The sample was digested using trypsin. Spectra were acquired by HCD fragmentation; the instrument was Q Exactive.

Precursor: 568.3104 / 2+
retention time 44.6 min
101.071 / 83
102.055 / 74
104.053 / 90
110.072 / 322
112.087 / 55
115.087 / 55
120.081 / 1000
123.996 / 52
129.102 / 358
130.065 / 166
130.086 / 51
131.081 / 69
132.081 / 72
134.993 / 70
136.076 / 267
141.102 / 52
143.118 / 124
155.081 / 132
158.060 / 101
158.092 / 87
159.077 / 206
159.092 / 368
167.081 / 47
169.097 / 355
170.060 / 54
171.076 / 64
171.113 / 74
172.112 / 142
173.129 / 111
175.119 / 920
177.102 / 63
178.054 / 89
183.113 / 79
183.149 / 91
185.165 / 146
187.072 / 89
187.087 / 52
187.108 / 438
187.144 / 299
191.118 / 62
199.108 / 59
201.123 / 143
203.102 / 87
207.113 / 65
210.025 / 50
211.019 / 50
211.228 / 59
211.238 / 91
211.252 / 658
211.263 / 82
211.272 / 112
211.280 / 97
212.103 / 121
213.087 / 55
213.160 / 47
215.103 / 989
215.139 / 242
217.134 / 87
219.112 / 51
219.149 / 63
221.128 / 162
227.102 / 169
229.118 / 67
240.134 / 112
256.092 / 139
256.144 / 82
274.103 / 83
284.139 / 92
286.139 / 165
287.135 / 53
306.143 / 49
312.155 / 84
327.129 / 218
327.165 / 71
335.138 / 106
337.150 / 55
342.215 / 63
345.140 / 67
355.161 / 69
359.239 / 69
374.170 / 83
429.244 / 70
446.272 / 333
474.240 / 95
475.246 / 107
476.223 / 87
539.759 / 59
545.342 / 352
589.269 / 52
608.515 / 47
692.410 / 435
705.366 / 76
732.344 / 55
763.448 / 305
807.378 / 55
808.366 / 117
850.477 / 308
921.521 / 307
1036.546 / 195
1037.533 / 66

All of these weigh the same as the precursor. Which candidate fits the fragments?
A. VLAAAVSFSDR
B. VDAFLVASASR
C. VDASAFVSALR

Answer: C (VDASAFVSALR). Compare the matched b and y ions: 4 for A, 6 for B and 11 for C.

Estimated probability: 99%
What each peak is: imm F 120.081 | b2 215.103 | y1 175.119 | a2 187.108 | y6 692.410 | y5 545.342 | y4 446.272 | y8 850.477 | y9 921.521 | y7 763.448 | y10 1036.546 | b3 286.139 | int. DAS-H2O 256.092 | y1-NH3 158.092 | int. DAS 274.103 | y4-NH3 429.244 | y3 359.239 | b4-H2O 355.161 | int. DASA 345.140 | y3-NH3 342.215 | imm R-NH3 112.087 | int. SAF 306.143